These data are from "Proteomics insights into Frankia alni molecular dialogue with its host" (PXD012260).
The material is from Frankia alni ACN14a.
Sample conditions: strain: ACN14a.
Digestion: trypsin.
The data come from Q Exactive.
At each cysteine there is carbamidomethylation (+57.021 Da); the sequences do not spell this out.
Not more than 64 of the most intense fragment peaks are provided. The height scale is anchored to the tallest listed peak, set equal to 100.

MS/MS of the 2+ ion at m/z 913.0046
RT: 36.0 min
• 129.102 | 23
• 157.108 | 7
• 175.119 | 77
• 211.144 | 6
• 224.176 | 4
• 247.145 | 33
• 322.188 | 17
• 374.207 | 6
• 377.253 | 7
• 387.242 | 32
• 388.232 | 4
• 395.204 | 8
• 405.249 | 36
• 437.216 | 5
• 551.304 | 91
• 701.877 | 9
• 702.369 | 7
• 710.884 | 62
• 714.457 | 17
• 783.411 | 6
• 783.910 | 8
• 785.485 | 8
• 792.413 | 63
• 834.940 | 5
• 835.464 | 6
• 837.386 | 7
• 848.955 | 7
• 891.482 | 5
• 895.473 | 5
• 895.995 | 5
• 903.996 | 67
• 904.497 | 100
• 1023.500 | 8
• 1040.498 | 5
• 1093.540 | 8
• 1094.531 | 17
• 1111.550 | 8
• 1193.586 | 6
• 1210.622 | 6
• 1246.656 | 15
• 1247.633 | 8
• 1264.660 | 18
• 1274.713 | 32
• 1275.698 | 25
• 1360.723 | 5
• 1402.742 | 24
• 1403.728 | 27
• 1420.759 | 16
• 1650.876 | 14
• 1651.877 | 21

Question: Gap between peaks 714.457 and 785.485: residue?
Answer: With a residue mass of 71.037, alanine (A) matches the gap of 71.028.

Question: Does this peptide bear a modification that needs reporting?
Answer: Modifications to report: none.

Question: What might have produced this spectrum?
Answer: KLYPIVASVTSDGYRR
Confidence: almost certain, 99%

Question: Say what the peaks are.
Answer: y1 at 175.12, y4 at 551.30, y9 at 1040.50, y10 at 1111.55, y11 at 1210.62, y13 at 1420.76, y13^2 at 710.88, y14^2 at 792.41, y15^2 at 848.96, b3 at 405.25, b6 at 714.46, b7 at 785.49, b12 at 1274.71, b15 at 1650.88, y1-H2O at 157.11, y7-NH3 at 837.39, y9-NH3 at 1023.50, y10-H2O at 1093.54, y10-NH3 at 1094.53, y11-NH3 at 1193.59, y13-H2O at 1402.74, y13-NH3 at 1403.73, y13-H2O^2 at 701.88, y13-NH3^2 at 702.37, y14-H2O^2 at 783.41, y14-NH3^2 at 783.91, b2-H2O at 224.18, b3-H2O at 387.24, a3 at 377.25, prec-H2O^2 at 904.00, prec-NH3^2 at 904.50, int PI at 211.14, int LYP at 374.21, b15 isotope at 1651.88

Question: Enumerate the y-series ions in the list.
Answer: y1, y4, y9, y10, y11, y13, y14 and y15.

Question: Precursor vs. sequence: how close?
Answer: A theoretical m/z of 913.0020 puts the error at +2.9 ppm.